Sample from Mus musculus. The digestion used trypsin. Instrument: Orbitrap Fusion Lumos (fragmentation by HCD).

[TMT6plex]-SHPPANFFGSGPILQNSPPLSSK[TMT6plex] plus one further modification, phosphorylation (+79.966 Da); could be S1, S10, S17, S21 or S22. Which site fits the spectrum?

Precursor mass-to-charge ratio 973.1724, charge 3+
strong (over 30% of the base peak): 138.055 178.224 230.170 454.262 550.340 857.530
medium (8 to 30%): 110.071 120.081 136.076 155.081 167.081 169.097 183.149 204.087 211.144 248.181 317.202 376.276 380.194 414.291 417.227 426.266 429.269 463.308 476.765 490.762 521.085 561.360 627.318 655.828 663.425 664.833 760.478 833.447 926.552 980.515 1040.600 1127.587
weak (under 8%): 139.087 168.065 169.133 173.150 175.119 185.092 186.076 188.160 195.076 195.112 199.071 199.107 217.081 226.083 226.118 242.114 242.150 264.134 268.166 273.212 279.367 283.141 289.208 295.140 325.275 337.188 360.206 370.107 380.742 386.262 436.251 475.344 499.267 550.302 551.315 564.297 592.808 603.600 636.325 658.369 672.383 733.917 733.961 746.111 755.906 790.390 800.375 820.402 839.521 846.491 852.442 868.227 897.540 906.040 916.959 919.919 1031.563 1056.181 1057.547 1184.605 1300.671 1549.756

Compatible with y3 at 550.340, y5 at 760.478 and y6 at 857.530: S17. Not compatible: S21. Localization to S17 is in line with y3 at 550.340, y5 at 760.478 and y6 at 857.530; localization to S22 is not. Modification at S17 explains b10++ at 636.325 and b11++ at 664.833; modification at S10 does not. Site = S17; peptide = [TMT6plex]-SHPPANFFGSGPILQNS[Phospho]PPLSSK[TMT6plex].

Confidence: 99%
Ion assignments: H immonium at 110.071; F immonium at 120.081; internal GP at 155.081; internal PA at 169.097; internal PI-CO at 183.149; internal PP at 195.112; internal PI at 211.144; whole tag at 230.170; internal SGP at 242.114; internal LQ at 242.150; internal GPI at 268.166; internal PAN at 283.141; a1 at 289.208; b1 at 317.202; b5++ at 360.206; y1 at 376.276; internal PPAN at 380.194; y5++ at 380.742; b6++ at 417.227; a2 at 426.266; y6++ at 429.269; b2-H2O at 436.251; b2 at 454.262; y2 at 463.308; b7++ at 490.762; y3 at 550.340; b3 at 551.315; b8++ at 564.297; b9++ at 592.808; b10-H2O++ at 627.318; b10++ at 636.325; b11-H2O++ at 655.828; y4 at 663.425; b11++ at 664.833; y5 at 760.478; b6 at 833.447; y6-H2O at 839.521; y6 at 857.530; y7-H3PO4 at 926.552; b7 at 980.515; y8-H3PO4 at 1040.600; b8 at 1127.587; b9 at 1184.605